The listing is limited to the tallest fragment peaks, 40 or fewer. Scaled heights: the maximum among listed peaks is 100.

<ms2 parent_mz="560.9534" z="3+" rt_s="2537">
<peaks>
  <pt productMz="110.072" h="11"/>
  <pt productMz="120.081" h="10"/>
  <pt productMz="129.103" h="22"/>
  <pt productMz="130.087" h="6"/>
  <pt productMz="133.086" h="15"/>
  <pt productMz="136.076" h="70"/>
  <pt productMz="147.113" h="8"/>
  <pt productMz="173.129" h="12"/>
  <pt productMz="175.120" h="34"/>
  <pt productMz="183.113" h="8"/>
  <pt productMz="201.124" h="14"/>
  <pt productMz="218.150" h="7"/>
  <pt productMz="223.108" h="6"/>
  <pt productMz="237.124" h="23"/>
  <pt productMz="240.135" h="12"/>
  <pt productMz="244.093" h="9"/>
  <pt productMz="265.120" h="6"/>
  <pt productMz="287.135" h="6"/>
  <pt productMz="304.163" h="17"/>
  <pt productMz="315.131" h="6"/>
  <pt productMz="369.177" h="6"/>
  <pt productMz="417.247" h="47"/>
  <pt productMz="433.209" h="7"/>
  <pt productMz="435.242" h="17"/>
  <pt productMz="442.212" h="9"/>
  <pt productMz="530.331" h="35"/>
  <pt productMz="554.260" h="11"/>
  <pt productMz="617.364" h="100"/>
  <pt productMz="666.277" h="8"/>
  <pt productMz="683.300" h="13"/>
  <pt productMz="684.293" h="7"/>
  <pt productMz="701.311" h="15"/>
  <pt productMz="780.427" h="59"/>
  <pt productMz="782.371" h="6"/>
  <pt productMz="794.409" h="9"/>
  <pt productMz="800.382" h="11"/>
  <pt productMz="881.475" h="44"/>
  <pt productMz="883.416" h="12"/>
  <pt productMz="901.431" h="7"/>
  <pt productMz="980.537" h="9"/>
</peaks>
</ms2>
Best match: EKENAEVTYSLLER
Match confidence: very strong, 99%
Alternatives: none found
Molecular formula: C72H117N19O27 | Theoretical neutral mass: 1679.8366 Da | Error: +1.0 ppm | Explained intensity: 82% | Bonds covered: 8 of 13 | From protein: Protocadherin alpha-C2 (PCDHAC2, Q9Y5I4) | Location: 498-511 | Organism: Homo sapiens | Observed mass: 1679.838 Da
Ion assignments:
mz,ion
175.120,y1+ +R
304.163,y2+ +E
417.247,y3+ +L
530.331,y4+ +L
617.364,y5+ +S
780.427,y6+ +Y
881.475,y7+ +T
980.537,y8+ +V
701.311,b6+
800.382,b7+ +V
901.431,b8+ +T
287.135,y2-NH3+
240.135,b2-H2O+
369.177,b3-H2O+
554.260,b5-H2O+
683.300,b6-H2O+
782.371,b7-H2O+
883.416,b8-H2O+
442.212,b8-H2O++
173.129,internal VT-CO
183.113,internal VT-H2O
201.124,internal VT
237.124,internal TY-CO
244.093,internal EN
265.120,internal TY
315.131,internal ENA
136.076,imm(Y)

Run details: Sampled organism(s): Homo sapiens. Ions fragmented via HCD.